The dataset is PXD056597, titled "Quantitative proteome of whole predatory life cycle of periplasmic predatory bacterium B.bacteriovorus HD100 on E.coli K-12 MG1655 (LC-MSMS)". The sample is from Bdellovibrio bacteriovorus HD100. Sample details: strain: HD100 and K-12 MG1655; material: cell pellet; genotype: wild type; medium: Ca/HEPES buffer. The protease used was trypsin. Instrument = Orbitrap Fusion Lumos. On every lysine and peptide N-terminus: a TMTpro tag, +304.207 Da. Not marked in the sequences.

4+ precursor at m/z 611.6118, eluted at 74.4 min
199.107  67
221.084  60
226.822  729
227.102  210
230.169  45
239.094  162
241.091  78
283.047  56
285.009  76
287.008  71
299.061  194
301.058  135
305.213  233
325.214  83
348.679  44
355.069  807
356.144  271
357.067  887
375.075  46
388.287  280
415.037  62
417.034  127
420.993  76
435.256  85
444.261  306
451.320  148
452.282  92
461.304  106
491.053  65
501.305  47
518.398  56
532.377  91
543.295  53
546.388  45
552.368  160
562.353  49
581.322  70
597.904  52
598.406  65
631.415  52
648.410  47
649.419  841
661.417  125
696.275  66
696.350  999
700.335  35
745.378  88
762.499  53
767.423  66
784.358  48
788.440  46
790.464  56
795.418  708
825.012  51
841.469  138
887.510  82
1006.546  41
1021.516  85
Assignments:
451.320: y1
552.368: y2
649.419: y3
325.214: y3(2+)
762.499: y4
597.904: y5(2+)
825.012: y9(2+)
452.282: b1
581.322: b2
696.350: b3
795.418: b4
1021.516: b6
841.469: b9(2+)
631.415: y3-H2O
767.423: a4
356.144: internal PEE
661.417: internal EVK
790.464: internal EEVK
887.510: internal PEEVK
305.213: cleaved tag
598.406: y5(2+) 13C
Sequences that fit:
1. FEDVPEEVKIPTK, 99%
Modifications: only the fixed ones
Molecular formula: C94[13C]21H186N18[15N]6O32
Calculated monoisotopic mass: 2442.4192 Da
Mass error: -0.4 ppm
Share of listed intensity explained: 45%
Backbone bonds with an ion: 10 of 12
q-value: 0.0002
Protein: Lipoprotein (Bd3118, Q6MIN5)
Location: 36-48
Order taken from the database: P5-E6, E7-V8